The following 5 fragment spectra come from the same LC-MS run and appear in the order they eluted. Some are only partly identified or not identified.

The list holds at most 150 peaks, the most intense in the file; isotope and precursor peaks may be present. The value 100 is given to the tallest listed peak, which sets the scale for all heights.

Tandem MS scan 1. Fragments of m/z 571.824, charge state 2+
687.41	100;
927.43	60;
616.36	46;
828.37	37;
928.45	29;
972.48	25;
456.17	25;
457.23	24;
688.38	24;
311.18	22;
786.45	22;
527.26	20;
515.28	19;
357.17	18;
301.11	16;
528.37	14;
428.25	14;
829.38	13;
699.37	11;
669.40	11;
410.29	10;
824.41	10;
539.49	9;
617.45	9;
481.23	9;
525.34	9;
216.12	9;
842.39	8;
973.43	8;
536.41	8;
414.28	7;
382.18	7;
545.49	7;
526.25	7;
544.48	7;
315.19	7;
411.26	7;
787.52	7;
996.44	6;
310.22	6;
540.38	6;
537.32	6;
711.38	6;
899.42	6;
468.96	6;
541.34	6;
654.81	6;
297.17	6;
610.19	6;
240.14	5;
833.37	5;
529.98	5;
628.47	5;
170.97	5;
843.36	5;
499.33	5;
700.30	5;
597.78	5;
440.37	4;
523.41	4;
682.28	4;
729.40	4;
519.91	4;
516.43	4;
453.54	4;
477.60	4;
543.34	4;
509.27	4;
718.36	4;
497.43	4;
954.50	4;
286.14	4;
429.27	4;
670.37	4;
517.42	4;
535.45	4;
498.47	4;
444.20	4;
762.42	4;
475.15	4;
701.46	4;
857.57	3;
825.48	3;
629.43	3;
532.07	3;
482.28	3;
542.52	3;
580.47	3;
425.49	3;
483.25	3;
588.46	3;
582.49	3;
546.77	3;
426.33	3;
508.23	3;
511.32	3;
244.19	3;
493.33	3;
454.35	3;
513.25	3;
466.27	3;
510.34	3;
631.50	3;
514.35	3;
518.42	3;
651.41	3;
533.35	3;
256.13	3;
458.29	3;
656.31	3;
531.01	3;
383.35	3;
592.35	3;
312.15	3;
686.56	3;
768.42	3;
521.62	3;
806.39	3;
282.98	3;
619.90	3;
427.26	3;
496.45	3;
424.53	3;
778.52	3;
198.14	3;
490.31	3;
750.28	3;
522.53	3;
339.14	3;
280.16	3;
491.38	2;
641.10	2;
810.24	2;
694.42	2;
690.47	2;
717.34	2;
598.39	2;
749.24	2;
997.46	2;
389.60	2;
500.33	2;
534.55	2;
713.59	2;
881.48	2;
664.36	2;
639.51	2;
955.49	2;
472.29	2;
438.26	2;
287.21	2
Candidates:
* AVS[Formyl]AVATTLGPK: probable
Molecular formula: C50H87N13O17; Theoretical neutral mass: 1141.6343 Da; Bond coverage: 10 of 11; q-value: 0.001; Neutral mass: 1141.633 Da
Identified fragments:
  244.19 y2
  286.14 b3
  301.11 y3
  339.14 b4-H2O
  357.17 b4
  414.28 y4
  428.25 a5
  456.17 b5
  509.27 b6-H2O
  515.28 y5
  516.43 y5 isotope
  527.26 b6
  616.36 y6
  617.45 y6 isotope
  669.40 y7-H2O
  687.41 y7
  688.38 y7 isotope
  711.38 b8-H2O
  729.40 b8
  768.42 y8-H2O
  786.45 y8
  787.52 y8 isotope
  824.41 b9-H2O
  825.48 b9-H2O isotope
  842.39 b9
  843.36 b9 isotope
  881.48 b10-H2O
  899.42 b10
  954.50 y10-H2O
  972.48 y10
  973.43 y10 isotope
  996.44 b11
  997.46 b11 isotope

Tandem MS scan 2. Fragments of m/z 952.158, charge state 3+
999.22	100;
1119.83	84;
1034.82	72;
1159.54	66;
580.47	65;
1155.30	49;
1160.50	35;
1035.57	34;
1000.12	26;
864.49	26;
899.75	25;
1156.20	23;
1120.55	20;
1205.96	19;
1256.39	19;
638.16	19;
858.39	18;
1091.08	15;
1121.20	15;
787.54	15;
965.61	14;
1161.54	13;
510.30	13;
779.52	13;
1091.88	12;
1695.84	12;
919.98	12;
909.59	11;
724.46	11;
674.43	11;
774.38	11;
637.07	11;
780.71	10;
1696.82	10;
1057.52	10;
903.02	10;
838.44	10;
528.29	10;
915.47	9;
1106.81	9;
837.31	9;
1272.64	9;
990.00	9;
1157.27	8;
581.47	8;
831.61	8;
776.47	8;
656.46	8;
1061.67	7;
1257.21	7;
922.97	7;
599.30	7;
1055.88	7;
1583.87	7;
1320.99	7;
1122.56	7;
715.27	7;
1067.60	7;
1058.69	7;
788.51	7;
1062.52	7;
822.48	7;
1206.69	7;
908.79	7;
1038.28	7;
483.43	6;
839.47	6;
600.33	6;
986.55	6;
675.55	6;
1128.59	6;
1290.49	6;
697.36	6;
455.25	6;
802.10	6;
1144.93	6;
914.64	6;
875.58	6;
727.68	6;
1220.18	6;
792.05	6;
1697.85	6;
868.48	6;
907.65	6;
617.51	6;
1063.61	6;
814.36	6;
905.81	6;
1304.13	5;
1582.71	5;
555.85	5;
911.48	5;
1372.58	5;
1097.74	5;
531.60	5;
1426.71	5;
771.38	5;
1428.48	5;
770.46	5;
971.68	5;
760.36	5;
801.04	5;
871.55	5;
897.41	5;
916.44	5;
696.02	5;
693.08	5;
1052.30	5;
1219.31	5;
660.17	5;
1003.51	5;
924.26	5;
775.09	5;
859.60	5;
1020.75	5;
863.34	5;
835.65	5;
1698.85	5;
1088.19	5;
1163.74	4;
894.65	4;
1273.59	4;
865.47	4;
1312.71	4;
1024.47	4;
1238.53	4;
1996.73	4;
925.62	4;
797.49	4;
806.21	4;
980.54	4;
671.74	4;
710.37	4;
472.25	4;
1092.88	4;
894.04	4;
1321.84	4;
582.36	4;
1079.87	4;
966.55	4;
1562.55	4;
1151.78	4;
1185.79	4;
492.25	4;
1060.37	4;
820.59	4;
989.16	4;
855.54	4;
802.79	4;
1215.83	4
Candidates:
* [Acetyl]-ATETTAGIAGAAAGQLGVLPPPPGTEEHAK: favoured
Neutral mass: 2853.452 Da
Identified fragments:
  528.29 b5-H2O
  580.47 y11++
  637.07 y12++
  674.43 b7
  675.55 b7 isotope
  787.54 b8
  788.51 b8 isotope
  835.65 y16++
  858.39 b9
  868.48 y8
  899.75 y18++
  915.47 b10
  916.44 b10 isotope
  965.61 y9
  966.55 y9 isotope
  986.55 b11
  999.22 y21++
  1034.82 y22++
  1057.52 b12
  1058.69 b12 isotope
  1091.08 y23++
  1119.83 y24++
  1128.59 b13
  1155.30 y25++
  1159.54 y11
  1160.50 y11 isotope
  1205.96 y26++
  1256.39 y27++
  1272.64 y12
  1273.59 y12 isotope
  1426.71 b16
  1582.71 b18
  1695.84 b19
  1696.82 b19 isotope

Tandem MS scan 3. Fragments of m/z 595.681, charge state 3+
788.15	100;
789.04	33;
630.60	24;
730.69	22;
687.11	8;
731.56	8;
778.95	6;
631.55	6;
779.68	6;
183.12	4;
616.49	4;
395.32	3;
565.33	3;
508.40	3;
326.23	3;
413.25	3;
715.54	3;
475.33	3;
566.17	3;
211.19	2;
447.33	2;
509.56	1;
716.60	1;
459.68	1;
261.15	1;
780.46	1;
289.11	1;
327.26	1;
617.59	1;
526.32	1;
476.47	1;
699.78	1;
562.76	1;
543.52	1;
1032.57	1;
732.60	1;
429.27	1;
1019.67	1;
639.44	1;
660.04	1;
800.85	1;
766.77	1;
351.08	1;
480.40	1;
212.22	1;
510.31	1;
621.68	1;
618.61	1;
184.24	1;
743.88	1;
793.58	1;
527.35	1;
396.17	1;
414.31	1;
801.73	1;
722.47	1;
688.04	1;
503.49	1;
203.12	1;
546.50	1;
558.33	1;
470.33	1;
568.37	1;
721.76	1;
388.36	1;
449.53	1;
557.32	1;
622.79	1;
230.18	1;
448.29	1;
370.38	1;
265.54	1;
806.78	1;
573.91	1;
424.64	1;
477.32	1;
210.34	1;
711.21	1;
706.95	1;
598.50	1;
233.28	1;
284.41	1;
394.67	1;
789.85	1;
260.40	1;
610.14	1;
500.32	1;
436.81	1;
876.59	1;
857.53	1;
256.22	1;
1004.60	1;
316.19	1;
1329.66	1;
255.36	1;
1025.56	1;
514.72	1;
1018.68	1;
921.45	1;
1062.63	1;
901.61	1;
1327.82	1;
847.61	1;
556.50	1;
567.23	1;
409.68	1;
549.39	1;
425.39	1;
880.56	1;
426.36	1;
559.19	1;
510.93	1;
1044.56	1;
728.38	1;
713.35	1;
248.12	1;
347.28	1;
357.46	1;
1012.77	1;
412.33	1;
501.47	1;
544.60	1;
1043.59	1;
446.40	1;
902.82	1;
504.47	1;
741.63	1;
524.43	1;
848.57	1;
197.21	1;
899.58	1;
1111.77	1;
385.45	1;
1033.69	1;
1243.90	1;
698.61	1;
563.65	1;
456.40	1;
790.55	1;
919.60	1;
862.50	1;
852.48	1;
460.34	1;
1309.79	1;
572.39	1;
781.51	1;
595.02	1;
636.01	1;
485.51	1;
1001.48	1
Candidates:
* [Delta:H(2)C(2)]-ALDSLIQTAFRPVVTK: outside chance
Neutral mass: 1784.021 Da
Identified fragments:
  183.12 a2
  211.19 b2
  326.23 b3
  395.32 b4-H2O
  396.17 b4-H2O isotope
  413.25 b4
  414.31 b4 isotope
  508.40 b5-H2O
  509.56 b5-H2O isotope
  630.60 y11++
  687.11 y12++
  730.69 y13++
  778.95 y14-H2O++
  788.15 y14++

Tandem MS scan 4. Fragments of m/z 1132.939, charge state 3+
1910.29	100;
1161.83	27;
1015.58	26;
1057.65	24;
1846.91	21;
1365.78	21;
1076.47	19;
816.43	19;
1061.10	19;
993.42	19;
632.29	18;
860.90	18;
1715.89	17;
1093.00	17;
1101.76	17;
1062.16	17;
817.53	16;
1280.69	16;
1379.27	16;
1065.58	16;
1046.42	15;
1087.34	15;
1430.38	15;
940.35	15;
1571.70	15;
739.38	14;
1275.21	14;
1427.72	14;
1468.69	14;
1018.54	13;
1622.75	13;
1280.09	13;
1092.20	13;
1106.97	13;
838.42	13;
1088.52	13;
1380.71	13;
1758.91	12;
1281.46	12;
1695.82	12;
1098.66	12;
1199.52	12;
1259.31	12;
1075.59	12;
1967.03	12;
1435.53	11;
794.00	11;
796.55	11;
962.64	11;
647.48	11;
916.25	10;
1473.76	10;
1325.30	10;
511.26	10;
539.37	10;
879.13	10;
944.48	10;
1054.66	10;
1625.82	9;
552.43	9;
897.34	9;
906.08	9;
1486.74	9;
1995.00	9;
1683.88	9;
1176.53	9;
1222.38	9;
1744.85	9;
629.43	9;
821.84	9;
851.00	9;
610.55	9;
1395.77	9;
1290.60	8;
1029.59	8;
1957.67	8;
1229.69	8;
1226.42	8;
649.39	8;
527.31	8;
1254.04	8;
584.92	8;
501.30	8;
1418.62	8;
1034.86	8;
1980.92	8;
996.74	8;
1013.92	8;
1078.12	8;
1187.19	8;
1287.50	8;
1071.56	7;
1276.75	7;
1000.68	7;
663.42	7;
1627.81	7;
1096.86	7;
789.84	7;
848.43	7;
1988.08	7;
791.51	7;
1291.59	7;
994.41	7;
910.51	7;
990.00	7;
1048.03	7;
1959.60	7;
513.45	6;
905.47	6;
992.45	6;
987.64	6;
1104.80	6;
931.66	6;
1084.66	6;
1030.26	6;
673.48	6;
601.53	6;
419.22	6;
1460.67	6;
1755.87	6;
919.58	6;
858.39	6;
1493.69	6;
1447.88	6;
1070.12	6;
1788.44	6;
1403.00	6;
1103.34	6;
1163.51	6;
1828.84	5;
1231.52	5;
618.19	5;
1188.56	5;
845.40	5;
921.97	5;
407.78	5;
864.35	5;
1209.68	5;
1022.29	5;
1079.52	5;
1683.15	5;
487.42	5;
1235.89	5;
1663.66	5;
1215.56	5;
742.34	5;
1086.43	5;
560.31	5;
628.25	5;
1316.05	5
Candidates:
* PNLTLVEAPLLDPNVQPLSAEQLQALQEEAR: probable
Molecular formula: C149H246N40O50; Theoretical neutral mass: 3395.7936 Da; Bond coverage: 14 of 30; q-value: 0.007; Source protein: GTP-binding nuclear protein (C3747_137g57, A0A2V2WJU9); Neutral mass: 3395.795 Da
Identified fragments:
  539.37 b5
  632.29 y5
  816.43 y7
  838.42 b8
  906.08 y16++
  944.48 y8
  1057.65 y9
  1061.10 y19++
  1106.97 b21++
  1161.83 b11
  1276.75 b12
  1316.05 y24++
  1380.71 y25++
  1486.74 y27++
  1910.29 y17

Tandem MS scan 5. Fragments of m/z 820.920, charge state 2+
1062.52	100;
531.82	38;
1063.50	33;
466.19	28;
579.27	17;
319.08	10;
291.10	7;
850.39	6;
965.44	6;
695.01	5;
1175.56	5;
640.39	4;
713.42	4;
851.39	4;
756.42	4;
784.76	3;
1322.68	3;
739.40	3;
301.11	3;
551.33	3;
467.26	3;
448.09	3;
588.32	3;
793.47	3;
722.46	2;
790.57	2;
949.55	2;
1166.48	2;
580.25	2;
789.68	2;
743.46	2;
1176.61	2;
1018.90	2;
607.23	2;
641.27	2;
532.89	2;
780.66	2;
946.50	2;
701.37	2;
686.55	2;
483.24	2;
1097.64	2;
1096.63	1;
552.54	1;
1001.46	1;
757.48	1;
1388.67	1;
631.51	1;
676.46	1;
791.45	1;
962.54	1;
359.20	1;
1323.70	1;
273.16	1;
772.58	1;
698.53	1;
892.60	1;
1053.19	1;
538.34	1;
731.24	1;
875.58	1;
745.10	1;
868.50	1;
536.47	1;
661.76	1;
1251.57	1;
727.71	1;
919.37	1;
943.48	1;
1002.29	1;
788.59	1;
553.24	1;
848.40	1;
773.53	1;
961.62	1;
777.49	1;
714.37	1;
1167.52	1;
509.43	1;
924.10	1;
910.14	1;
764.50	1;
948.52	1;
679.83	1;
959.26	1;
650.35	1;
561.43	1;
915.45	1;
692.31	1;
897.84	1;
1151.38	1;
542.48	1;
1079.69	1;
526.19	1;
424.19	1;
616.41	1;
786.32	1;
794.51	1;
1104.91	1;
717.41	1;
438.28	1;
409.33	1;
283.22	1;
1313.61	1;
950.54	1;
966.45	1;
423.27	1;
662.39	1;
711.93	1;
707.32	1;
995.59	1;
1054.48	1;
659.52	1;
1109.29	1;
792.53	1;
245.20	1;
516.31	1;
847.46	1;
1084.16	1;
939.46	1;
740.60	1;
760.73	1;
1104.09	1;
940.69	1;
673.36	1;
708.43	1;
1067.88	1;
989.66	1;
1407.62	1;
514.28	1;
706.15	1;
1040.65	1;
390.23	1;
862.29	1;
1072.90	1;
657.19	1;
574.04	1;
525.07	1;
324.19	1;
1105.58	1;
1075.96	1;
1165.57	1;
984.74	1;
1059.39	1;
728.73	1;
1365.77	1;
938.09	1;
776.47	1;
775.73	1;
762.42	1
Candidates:
* DVISEFVGADAFLEK isolated at M+1: probable
Molecular formula: C75H114N16O25; Theoretical neutral mass: 1638.8141 Da; Bond coverage: 5 of 14; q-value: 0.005; Source protein: Peptidase M20 dimerisation domain-containing protein (TCDM_08130, V5D8V4); Neutral mass: 1639.825 Da (M+1 peak)
Identified fragments:
  466.19 y9-H2O++
  713.42 y13++
  722.46 y6
  790.57 b7
  791.45 b7 isotope
  793.47 y7
  794.51 y7 isotope
  850.39 y8
  851.39 y8 isotope
  949.55 y9
  950.54 y9 isotope

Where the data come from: organism=Trypanosoma cruzi Dm28c. Recorded for this sample: strain: Dm28c; treatment: pull-down bait TcSub2. Proteins were cut into peptides with trypsin. The mass spectrometer used for acquisition was LTQ Orbitrap XL ETD. Fragment masses are of low resolution, good to about 0.5 m/z.